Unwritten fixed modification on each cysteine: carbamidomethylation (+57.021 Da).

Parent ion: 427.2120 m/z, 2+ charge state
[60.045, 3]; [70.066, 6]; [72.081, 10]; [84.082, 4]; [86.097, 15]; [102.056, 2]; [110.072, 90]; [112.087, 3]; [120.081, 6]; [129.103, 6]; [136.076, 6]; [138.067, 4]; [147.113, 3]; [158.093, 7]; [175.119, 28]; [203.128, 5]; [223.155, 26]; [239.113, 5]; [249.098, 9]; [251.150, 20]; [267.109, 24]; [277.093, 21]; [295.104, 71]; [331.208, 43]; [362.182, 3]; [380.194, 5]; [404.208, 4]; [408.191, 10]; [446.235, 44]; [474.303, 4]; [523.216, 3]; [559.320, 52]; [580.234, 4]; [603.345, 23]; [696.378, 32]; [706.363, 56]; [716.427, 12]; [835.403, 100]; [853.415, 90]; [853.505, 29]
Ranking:
* YFPDGVR 0.95
Molecular formula: C40H56N10O11; Theoretical neutral mass: 852.4130 Da; Matched intensity: 30%; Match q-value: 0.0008; Observed mass: 852.409 Da; Residues the ladder does not order: Y1-P3
Annotation:
  70.066 imm(P)
  72.081 imm(V)
  112.087 imm(R-NH3)
  120.081 imm(F)
  136.076 imm(Y)
  158.093 y1-NH3
  175.119 y1
  331.208 y3
  380.194 a3
  408.191 b3
  446.235 y4
  523.216 b4
  580.234 b5
  853.415 parent

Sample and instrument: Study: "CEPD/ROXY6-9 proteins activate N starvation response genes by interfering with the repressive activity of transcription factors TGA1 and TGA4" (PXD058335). The sample originates from Arabidopsis thaliana. Conditions of this sample: strain: Col-0; material: root; treatment: biotin 150 µM, 1 h; extract: streptavidin pull-down of biotinylated proteins. Proteins were cut into peptides with trypsin. Acquisition was done on Q Exactive HF. Multiply charged fragments may be listed at their singly charged m/z, since the data were charge-deconvoluted.